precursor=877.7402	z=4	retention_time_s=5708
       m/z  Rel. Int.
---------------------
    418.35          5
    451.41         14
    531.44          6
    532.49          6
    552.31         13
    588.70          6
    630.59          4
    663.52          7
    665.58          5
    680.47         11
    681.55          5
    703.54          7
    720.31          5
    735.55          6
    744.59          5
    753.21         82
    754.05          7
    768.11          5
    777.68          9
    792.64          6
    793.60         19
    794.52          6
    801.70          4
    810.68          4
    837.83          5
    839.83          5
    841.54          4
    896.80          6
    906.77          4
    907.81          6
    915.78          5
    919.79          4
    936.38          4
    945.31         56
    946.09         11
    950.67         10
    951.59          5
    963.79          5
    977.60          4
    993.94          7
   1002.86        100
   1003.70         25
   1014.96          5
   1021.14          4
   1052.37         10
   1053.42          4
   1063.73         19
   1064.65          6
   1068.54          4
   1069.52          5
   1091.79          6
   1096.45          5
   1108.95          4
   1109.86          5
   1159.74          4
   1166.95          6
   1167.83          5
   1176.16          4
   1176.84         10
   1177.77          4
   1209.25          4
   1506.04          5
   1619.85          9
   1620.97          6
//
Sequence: (itraq8)-LLGFGSALLDNVDPNPENFVGAGIIQTK(itraq8)
Assignment confidence: 99%
Mods: an iTRAQ 8-plex tag on the N-terminus and an iTRAQ 8-plex tag on K28
Calculated monoisotopic mass: 3506.9234 Da
Mass error: +2.4 ppm
Cleavages seen: 18 of 27
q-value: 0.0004
Protein match: AP-2 complex subunit alpha (Ap2a1, A0A8I6A4J2)
Location: 948-975
Residues whose order the peaks leave open: G3-F4, S6-A7, D10-N11, N15-V20, G21-A22
Peak assignments:
y(1)+ +K(itraq8): 451.41
y(2)+ +T: 552.31
y(3)+ +Q: 680.47
y(4)+ +I: 793.60
y(5)+ +I: 906.77
y(6)+ +G: 963.79
y(8)+ +GA: 1091.79
y(14)++: 896.80
y(15)++ +P: 945.31
y(16)++ +D: 1002.86
y(17)++ +V: 1052.37
b(1)+ +(itraq8)-L: 418.35
b(2)+ +L: 531.44
b(4)+ +GF: 735.55
b(5)+ +G: 792.64
b(7)+ +SA: 950.67
b(8)+ +L: 1063.73
b(9)+ +L: 1176.84
b(12)++ +DNV: 753.21
b(13)+ +D: 1619.85
b(20)++: 1209.25
y(3)-NH3+: 663.52
y(3)+ iso1: 681.55
y(4)+ iso1: 794.52
b(7)+ iso1: 951.59
b(8)+ iso1: 1064.65
b(9)+ iso1: 1177.77
b(13)+ iso1: 1620.97

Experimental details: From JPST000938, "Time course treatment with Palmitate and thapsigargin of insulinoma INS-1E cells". Organism: Rattus rattus. The sample: material: INS-1E insulinoma cells; strain: INS-1E. Digestion of the proteins employed trypsin. Spectra were acquired by CID fragmentation; the instrument was LTQ Orbitrap Velos. Low-resolution MS/MS; allow 0.5 m/z on fragment masses.